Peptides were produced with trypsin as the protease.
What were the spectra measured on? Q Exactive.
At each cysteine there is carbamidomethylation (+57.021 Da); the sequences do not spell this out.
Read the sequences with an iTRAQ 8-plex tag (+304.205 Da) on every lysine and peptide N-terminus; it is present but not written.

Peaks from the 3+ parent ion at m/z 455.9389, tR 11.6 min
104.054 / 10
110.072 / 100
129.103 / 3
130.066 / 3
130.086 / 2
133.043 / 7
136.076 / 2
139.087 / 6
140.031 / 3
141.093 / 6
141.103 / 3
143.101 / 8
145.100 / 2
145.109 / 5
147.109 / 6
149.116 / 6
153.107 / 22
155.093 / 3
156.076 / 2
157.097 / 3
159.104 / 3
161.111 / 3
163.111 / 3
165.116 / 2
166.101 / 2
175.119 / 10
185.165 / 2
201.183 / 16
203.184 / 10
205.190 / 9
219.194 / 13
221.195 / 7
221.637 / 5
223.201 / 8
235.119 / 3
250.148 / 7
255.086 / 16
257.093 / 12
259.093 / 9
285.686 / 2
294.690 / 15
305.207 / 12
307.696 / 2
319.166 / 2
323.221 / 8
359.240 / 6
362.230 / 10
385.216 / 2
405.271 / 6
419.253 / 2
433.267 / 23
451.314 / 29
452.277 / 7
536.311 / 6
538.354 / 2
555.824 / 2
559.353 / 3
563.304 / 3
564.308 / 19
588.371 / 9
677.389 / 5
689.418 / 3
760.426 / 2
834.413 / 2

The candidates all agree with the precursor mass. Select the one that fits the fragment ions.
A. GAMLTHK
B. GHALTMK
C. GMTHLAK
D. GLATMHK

(A)
The counts of b and y ions that match are 8 for A, 3 for B, 2 for C and 4 for D.

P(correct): 0.90
Interpreted peaks: imm. M (104.054), imm. H (110.072), y2++ (294.690), tag ion (305.207), b1+ (362.230), a2+ (405.271), b2+ (433.267), y1+ (451.314), a3+ (536.311), b3+ (564.308), y2+ (588.371), b4+ (677.389), y3+ (689.418), b5-H2O+ (760.426)